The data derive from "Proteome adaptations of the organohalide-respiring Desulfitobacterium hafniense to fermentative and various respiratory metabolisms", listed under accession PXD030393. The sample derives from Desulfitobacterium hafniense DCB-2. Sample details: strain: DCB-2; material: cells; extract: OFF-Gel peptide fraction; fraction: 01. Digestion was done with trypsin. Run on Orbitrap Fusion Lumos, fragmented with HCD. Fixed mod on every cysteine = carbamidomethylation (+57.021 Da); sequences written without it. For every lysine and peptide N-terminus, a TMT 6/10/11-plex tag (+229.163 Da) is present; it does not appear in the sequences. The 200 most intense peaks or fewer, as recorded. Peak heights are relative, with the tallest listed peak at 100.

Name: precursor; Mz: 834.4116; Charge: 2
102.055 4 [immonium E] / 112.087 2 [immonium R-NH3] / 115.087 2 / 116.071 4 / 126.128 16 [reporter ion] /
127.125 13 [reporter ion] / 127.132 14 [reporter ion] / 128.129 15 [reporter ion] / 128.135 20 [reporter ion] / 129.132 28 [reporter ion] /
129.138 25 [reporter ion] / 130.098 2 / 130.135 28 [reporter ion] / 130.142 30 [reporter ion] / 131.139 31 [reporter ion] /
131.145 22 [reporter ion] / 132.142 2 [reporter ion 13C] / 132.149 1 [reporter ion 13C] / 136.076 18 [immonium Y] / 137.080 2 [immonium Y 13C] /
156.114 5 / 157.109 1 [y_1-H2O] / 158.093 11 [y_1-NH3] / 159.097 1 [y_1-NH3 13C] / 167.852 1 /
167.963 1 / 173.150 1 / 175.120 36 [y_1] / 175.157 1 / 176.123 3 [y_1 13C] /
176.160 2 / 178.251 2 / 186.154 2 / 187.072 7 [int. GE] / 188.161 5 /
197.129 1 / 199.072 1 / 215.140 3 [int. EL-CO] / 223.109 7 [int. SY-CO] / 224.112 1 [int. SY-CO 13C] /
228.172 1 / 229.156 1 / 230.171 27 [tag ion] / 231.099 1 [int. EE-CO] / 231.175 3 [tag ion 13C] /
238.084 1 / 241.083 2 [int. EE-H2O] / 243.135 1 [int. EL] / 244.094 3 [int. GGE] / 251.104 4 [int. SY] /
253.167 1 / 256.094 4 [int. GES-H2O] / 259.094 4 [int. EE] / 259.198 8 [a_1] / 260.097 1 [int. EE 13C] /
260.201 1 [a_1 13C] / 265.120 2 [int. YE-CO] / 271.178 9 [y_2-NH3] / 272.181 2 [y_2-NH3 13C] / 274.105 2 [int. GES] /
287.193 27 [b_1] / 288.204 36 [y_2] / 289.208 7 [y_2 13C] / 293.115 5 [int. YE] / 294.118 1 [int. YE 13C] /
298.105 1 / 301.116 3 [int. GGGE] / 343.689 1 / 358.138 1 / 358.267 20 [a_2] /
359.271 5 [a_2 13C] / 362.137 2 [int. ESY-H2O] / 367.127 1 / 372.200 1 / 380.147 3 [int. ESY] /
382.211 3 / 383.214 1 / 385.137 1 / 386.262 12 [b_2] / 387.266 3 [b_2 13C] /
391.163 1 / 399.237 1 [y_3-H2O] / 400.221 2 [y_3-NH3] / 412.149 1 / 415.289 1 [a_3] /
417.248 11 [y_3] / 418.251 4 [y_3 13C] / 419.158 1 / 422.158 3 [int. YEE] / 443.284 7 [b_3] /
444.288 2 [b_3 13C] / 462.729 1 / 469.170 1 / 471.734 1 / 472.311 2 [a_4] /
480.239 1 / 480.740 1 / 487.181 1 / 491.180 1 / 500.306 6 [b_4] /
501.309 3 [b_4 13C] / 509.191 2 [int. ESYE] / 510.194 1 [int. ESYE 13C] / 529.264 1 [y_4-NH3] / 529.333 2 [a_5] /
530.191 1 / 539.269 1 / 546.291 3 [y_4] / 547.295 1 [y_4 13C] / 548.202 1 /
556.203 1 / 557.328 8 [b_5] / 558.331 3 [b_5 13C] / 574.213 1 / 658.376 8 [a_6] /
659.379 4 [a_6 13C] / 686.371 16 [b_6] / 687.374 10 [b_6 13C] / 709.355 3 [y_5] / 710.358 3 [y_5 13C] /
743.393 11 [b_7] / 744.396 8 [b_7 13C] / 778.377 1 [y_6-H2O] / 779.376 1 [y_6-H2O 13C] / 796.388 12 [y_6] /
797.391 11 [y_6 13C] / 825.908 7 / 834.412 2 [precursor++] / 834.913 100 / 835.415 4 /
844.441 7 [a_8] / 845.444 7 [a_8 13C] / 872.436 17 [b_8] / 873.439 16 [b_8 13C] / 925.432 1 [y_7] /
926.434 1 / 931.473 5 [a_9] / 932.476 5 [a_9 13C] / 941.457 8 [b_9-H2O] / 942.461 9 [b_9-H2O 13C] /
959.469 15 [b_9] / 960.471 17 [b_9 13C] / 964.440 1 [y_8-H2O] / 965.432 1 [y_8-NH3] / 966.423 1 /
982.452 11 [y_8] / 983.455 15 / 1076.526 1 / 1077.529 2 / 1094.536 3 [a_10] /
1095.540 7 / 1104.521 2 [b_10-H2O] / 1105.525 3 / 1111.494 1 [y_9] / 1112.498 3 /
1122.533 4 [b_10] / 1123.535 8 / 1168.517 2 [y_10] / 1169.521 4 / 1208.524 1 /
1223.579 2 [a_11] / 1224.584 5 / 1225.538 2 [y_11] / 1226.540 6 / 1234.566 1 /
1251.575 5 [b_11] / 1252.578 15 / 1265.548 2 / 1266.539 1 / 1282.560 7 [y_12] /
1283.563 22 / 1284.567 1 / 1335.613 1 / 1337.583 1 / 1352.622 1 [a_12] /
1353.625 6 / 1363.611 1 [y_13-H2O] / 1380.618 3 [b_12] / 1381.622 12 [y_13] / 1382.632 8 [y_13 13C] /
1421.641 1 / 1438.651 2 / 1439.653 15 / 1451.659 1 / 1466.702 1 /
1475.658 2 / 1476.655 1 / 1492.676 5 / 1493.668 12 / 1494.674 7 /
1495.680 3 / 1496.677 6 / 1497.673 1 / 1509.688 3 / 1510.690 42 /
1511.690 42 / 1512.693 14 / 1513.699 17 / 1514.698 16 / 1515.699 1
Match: GVGGGEGESYEELR
Confidence: 99%
Mods: only the fixed ones; Cleavages seen: 13 of 13; Organism: Desulfitobacterium hafniense; Order not shown by the fragments: none